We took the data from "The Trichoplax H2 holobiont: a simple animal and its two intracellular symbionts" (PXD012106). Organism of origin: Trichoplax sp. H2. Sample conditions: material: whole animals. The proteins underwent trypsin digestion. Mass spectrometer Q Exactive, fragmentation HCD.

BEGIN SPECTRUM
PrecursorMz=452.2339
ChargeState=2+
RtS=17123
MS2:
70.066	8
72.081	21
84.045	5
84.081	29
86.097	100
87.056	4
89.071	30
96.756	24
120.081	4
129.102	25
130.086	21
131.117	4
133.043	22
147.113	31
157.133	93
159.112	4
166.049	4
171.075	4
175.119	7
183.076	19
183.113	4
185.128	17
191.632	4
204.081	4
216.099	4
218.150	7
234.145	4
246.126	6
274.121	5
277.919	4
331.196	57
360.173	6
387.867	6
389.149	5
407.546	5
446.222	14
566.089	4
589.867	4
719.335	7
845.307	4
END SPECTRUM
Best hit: ALC[Carbamidomethyl]LDPSK (confidence 98%)
Modifications: carbamidomethylation on C3; Calculated monoisotopic mass: 902.4532 Da; Precursor mass error: +0.1 ppm; Intensity explained: 71%; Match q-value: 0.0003; Residues the ladder does not order: A1-L2, C3-L4
Fragment matches:
70.066  immonium P
84.081  immonium K-NH3
86.097  immonium L/I
129.102  y1-H2O
130.086  y1-NH3
133.043  immonium C(cam)
147.113  y1
157.133  a2
185.128  b2
234.145  y2
246.126  int LC[Carbamidomethyl]-CO
274.121  int LC[Carbamidomethyl]
331.196  y3
360.173  y6++
389.149  int C[Carbamidomethyl]LD
446.222  y4
719.335  y6